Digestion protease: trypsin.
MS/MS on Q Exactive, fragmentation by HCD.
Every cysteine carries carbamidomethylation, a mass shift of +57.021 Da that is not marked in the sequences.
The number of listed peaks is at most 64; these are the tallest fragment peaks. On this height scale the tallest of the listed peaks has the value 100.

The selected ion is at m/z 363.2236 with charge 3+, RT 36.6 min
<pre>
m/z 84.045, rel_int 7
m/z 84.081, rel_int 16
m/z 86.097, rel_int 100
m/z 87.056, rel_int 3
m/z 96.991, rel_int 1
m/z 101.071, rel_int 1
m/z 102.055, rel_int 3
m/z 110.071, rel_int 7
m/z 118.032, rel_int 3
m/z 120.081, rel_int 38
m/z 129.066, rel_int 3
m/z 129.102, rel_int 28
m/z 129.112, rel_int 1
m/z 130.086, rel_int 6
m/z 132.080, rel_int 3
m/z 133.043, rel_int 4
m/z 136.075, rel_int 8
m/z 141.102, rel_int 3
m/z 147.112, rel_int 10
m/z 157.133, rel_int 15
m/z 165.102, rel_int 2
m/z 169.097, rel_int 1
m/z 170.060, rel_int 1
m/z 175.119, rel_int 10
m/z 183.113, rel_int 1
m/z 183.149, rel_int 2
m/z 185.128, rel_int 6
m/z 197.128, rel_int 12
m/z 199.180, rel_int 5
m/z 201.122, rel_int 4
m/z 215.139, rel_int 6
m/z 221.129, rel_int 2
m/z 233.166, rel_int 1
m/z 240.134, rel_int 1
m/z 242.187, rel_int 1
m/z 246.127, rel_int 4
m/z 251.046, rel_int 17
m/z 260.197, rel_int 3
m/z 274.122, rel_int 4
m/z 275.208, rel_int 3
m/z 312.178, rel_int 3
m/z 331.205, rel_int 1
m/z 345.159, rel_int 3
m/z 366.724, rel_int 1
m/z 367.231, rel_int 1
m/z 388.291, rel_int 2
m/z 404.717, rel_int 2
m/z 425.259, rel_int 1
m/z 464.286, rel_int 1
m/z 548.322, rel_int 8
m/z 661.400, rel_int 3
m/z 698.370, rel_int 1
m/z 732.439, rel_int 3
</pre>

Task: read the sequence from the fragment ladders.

The precursor, m/z 363.2236 with charge state 3+, has neutral mass 1086.649 Da.

y ladder from the C-terminus, baseline water + proton = 19.018:
y1 147.112: +128.094 = K
y2 275.208: +128.096 = K
y3 388.291: +113.083 = L/I
y4 548.322: +160.031 = C(+57.02)
y5 661.400: +113.078 = L/I
y6 732.439: +71.039 = A
MH+ minus the last y ion: 355.22 = an unresolved gap

Reading, N- to C-terminus: [355.22]ALCLKK (unresolved stretches are given as masses). I and L are not distinguished.

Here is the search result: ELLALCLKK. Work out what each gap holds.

ELL weighs 355.211, for the gap of 355.22.
Peptide mass: 1086.647 Da (calculated).

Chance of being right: 99%
Fragment ions:
86.10: imm(L/I)
129.10: y1-H2O
84.08: imm(K-NH3)
147.11: y1
548.32: y4
84.05: imm(E-H2O)
215.14: a2
130.09: y1-NH3
133.04: imm(C(cam))
661.40: y5
275.21: y2
345.16: int ALC
732.44: y6
102.06: a1
388.29: y3
366.72: y6++
331.21: y5++